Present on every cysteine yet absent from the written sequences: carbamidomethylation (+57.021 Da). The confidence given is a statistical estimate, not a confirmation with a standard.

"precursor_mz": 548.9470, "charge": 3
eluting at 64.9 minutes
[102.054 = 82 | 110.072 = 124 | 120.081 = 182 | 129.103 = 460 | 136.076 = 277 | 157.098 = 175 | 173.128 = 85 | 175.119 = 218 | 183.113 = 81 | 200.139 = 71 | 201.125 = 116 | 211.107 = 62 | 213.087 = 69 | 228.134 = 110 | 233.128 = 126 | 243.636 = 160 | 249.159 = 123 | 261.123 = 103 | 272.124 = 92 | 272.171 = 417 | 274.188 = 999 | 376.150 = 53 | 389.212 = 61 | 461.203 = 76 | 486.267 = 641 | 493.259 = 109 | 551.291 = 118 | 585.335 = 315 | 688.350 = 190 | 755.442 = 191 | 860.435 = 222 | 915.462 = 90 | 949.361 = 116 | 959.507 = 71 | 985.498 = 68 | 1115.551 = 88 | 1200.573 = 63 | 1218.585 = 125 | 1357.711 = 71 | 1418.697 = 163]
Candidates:
- INSLEEVTAHFTQR (confidence 90%)
PTMs: none
Calculated mass: 1643.8267 Da
Share of listed intensity explained: 22%
Cleavages seen: 6 of 13
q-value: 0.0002
From protein: IP09474p (Dmel\CG14282, Q9VDZ2)
Residues: 82-95
Protein's organism: Drosophila melanogaster
Measured neutral mass: 1643.819 Da
Residues whose order the peaks leave open: I1-N2, S3-E6, T8-A9, F11-Q13
Ions assigned:
m/z 175.12: y1
m/z 551.29: y4
m/z 688.35: y5
m/z 860.44: y7
m/z 959.51: y8
m/z 228.13: b2
m/z 1200.57: y10-NH3
m/z 211.11: b2-NH3
m/z 200.14: a2
m/z 102.05: imm E
m/z 110.07: imm H
m/z 120.08: imm F
Probable co-eluting peptide: GVDPYAECGIVPDVR (3+), giving b2 157.10, b3 272.12, y2 274.19, y3 389.21, y4 486.27, y5 585.34, y7 755.44, y10 1115.55

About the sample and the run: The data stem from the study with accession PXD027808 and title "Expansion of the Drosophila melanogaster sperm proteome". Taxon: Drosophila melanogaster. Sample conditions: strain: w1118; material: sperm from seminal vesicles; time: 7 days old; medium: cornmeal medium. Digestion of the proteins employed trypsin. Run on Q Exactive.